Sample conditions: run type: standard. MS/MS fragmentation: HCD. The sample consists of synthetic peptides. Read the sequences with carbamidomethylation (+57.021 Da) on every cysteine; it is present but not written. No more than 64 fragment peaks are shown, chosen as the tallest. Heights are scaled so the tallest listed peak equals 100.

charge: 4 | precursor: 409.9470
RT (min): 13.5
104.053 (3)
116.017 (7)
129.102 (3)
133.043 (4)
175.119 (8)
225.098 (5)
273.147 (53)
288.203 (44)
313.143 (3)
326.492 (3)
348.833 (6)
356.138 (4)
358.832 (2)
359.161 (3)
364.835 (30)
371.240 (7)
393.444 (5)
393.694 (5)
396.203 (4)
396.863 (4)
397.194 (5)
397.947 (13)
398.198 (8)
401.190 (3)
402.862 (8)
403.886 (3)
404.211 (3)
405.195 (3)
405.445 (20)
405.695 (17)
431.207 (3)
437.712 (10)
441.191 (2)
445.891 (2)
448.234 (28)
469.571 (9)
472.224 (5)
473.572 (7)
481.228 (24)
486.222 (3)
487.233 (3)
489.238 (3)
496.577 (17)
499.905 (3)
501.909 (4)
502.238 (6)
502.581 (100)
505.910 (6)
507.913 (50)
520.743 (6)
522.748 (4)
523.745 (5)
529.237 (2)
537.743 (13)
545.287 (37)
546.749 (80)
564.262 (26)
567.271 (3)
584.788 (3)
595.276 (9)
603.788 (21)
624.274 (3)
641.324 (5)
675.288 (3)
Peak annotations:
| m/z | ion |
|---|---|
| 175.119 | y1 |
| 288.203 | y2 |
| 448.234 | y3 |
| 545.287 | y4 |
| 273.147 | y4++ |
| 641.324 | y11++ |
| 473.572 | y12+++ |
| 502.581 | y13+++ |
| 356.138 | b3 |
| 396.203 | b7++ |
| 489.238 | b9++ |
| 326.492 | b9+++ |
| 546.749 | b10++ |
| 364.835 | b10+++ |
| 595.276 | b11++ |
| 675.288 | b12++ |
| 431.207 | y3-NH3 |
| 537.743 | b10-H2O++ |
| 405.445 | precursor-H2O++++ |
| 405.695 | precursor-NH3++++ |
| 225.098 | SH internal |
| 104.053 | immonium M |
| 133.043 | immonium C(cam) |
Candidate: MSHIKGHEGDPCLR [near certain, 99%]
Molecular formula: C67H109N23O21S2; Matched intensity: 61%; Observed mass: 1635.759 Da